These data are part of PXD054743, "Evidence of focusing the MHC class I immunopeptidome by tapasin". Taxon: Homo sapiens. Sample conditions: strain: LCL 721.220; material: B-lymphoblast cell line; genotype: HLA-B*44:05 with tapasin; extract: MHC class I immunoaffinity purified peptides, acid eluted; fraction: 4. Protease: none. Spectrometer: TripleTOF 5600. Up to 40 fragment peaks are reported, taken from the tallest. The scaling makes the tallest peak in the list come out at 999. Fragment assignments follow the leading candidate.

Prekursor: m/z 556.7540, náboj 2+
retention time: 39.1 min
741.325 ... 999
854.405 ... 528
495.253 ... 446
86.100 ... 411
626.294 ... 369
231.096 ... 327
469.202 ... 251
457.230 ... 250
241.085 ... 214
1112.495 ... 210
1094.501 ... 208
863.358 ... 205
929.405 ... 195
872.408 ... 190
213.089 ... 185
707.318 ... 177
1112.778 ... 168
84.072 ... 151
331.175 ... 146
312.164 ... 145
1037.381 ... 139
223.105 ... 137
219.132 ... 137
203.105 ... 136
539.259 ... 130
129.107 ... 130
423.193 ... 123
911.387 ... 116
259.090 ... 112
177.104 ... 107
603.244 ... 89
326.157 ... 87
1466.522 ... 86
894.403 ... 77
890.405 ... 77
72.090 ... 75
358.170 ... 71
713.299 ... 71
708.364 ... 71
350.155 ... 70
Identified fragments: 223.105: y2, 231.096: a2, 241.085: b2-H2O, 259.090: b2, 469.202: b4-H2O, 495.253: y5, 626.294: y6, 741.325: y7, 854.405: y8, 890.405: b8, 929.405: b9-H2O, 1112.495: p
Call: EELDMKGSGF
Certainty: 99%
Calculated monoisotopic mass: 1111.4856 Da
Explained intensity: 49%
Bonds covered: 5 of 9
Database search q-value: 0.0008
From protein: NudC domain-containing protein 1 (NUDCD1, Q96RS6)
Residues: 190-199
Measured neutral mass: 1111.493 Da
Stretches of unproven order: K6-S8, G9-F10